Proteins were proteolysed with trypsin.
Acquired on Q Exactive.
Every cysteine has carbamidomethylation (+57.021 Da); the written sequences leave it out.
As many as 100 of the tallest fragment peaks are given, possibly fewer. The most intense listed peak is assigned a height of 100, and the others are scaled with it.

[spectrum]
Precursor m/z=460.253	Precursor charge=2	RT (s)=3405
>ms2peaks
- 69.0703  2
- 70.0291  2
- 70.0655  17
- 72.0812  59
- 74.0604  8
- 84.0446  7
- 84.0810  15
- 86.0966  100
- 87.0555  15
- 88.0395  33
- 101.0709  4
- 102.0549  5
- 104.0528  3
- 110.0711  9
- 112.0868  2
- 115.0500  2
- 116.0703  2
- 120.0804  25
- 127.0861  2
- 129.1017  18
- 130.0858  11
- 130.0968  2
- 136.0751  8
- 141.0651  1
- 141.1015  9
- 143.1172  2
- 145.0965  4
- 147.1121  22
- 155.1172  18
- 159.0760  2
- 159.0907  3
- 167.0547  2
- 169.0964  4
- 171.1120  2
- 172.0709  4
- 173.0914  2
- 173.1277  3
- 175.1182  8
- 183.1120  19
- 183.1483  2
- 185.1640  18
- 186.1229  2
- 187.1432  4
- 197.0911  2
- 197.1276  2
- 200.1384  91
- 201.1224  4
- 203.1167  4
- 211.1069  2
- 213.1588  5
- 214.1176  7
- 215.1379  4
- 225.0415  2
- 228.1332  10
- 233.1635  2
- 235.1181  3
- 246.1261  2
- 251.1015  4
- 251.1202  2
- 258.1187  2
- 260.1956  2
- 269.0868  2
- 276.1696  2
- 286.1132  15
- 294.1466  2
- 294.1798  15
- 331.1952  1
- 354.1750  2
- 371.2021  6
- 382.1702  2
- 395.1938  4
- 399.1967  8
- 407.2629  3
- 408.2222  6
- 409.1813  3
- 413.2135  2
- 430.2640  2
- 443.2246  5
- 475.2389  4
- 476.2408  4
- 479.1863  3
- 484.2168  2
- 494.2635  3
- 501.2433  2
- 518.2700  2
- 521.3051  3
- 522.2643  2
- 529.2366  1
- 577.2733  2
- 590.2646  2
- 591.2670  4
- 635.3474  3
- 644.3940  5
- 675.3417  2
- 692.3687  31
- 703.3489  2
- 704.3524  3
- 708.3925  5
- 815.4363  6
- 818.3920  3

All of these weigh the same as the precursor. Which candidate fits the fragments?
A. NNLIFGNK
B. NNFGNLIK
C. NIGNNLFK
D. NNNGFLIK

Option: C; peptide: NIGNNLFK.

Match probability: 0.99
Peak annotations: imm K-NH3 84.0810; imm L/I 86.0966; a1 87.0555; imm F 120.0804; y1-H2O 129.1017; y1-NH3 130.0858; internal IG-CO 143.1172; y1 147.1121; internal IG 171.1120; internal GN 172.0709; a2 200.1384; b2-NH3 211.1069; b2 228.1332; y2-H2O 276.1696; internal GNN 286.1132; y2 294.1798; a4 371.2021; b4-NH3 382.1702; b4 399.1967; y3 407.2629; y4 521.3051; y5 635.3474; y6-NH3 675.3417; y6 692.3687